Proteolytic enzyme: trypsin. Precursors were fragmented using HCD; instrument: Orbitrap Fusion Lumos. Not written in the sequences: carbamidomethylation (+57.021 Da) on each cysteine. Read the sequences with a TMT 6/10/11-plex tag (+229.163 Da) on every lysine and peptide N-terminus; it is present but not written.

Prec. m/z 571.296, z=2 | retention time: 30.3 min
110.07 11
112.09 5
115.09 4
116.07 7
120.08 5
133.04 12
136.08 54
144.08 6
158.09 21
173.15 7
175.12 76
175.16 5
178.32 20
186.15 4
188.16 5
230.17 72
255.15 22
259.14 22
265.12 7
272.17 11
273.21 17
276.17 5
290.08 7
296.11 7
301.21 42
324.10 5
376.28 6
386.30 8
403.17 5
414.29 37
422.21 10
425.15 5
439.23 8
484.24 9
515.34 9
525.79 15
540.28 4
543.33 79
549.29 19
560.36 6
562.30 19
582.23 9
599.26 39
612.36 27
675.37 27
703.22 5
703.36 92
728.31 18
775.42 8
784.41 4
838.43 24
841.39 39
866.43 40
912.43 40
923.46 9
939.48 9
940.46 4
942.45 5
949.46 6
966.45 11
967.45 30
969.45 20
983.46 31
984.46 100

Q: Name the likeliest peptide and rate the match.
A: {"AIECYTR": 0.99}

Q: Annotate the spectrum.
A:
703.36  b4
543.33  b3
175.12  y1
230.17  cleaved tag
136.08  Imm-Y
301.21  b1
866.43  b5
599.26  y4
841.39  y6
414.29  b2
675.37  a4
838.43  a5
259.14  y2-NH3
158.09  y1-NH3
562.30  precursor-H2O++
728.31  y5
273.21  a1
133.04  Imm-C(cam)
422.21  y3-NH3
515.34  a3
582.23  y4-NH3
386.30  a2
439.23  y3
290.08  internal EC
265.12  internal YT
296.11  internal CY-CO
949.46  b6-H2O
276.17  y2
403.17  internal IEC
324.10  internal CY
425.15  internal CYT
112.09  Imm-R-NH3

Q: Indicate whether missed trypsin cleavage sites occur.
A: Count: 0.

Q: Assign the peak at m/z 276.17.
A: m/z 276.17 represents y2, namely the last 2 residues (TR), charge 1+.

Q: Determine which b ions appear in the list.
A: b1, b2, b3, b4 and b5.